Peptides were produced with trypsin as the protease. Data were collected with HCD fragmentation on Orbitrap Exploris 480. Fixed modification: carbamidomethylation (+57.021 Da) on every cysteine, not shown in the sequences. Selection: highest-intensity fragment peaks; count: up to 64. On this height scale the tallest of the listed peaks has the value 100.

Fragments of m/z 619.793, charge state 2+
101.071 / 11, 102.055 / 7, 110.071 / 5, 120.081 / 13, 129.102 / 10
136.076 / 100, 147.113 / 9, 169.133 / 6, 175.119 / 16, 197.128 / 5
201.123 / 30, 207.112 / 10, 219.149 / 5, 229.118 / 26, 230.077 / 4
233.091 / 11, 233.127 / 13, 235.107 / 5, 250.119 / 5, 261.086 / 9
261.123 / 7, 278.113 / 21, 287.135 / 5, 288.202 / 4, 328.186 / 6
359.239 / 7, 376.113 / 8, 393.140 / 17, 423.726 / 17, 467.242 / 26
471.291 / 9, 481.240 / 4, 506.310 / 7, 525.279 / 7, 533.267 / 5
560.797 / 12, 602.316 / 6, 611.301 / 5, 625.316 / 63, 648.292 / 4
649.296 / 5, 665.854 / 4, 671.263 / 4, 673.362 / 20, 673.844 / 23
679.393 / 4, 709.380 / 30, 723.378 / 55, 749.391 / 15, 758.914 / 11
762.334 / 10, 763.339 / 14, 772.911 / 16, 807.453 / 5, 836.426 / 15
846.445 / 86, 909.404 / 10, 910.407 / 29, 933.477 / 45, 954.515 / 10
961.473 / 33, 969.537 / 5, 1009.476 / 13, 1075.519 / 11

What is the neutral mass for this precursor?
In daltons, 1237.571, from (m/z − 1.00728) × 2.

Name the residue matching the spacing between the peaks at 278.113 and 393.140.
A residue mass of 115.027, that of aspartate (D), matches the observed gap of 115.027.

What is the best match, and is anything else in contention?
YNDPENFALR, 0.99

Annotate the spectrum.
102.055,Imm-E
120.081,Imm-F
136.076,Imm-Y
175.119,y1
250.119,a2
261.086,b2-NH3
278.113,b2
288.202,y2
359.239,y3
376.113,b3-NH3
393.140,b3
423.726,y7²⁺
481.240,y8²⁺
506.310,y4
749.391,y6
846.445,y7
961.473,y8
1075.519,y9
Probably co-isolated: DIVFNDASAER (2+, m/z 618.80): b2 229.118, b3 328.186, y5 533.267, y6 648.292, y7 762.334, y8 909.404